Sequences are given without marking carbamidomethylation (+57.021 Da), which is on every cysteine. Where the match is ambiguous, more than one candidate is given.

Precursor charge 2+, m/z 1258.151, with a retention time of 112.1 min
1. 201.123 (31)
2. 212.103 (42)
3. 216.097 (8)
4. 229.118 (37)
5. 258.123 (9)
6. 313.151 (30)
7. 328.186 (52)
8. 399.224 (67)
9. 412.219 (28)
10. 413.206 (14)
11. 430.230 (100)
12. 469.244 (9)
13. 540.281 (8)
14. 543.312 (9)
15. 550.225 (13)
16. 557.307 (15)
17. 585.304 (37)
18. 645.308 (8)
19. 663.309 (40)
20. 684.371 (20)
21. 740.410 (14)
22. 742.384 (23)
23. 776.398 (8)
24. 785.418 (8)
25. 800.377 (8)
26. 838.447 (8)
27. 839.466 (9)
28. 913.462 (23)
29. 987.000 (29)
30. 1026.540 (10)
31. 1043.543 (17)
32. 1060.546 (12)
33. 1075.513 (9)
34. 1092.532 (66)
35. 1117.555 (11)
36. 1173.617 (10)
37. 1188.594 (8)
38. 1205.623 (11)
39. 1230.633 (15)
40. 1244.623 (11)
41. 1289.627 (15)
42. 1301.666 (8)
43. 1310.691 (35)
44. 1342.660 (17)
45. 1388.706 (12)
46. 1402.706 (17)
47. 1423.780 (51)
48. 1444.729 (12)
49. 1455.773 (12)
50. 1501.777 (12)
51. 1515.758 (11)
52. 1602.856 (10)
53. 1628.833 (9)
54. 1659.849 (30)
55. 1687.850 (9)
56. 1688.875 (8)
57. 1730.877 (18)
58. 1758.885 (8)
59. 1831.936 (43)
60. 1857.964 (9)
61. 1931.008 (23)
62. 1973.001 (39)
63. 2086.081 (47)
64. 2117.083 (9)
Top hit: DLVAWVTAGFLHIPHAEDIPNTV
Confidence: firm, 99%
Other candidates: nothing close
Theoretical neutral mass: 2514.2907 Da
Explained intensity: 77%
Protein: Amine oxidase [copper-containing] 3 (AOC3, Q16853)
Fragment ions:
  430.230 y4
  543.312 y5
  1092.532 y10
  1205.623 y11
  1455.773 y13
  1659.849 y15
  1730.877 y16
  1831.936 y17
  1931.008 y18
  2117.083 y19
  229.118 b2
  328.186 b3
  399.224 b4
  585.304 b5
  684.371 b6
  785.418 b7
  1060.546 b10
  1310.691 b12
  1423.780 b13
  1857.964 b17
  1973.001 b18
  987.000 b18^2
  2086.081 b19
  1043.543 b19^2
  412.219 y4-H2O
  413.206 y4-NH3
  1075.513 y10-NH3
  1188.594 y11-NH3
  838.447 b8-H2O
  201.123 a2
  557.307 a5
  212.103 internal PN
  216.097 internal NT
  258.123 internal AW
  313.151 internal PNT
  550.225 internal PHAED
  663.309 internal PHAEDI

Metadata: Sample organism: Homo sapiens. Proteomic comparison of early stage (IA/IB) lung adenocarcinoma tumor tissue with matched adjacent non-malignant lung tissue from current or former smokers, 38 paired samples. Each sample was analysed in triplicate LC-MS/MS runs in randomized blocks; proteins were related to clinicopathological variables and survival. Conditions of this sample: material: lung tissue; clinical group: adjacent non-malignant lung tissue; method: nanoLC-MS/MS, Q Exactive Plus, data-dependent, label-free. The method of fragmentation was HCD.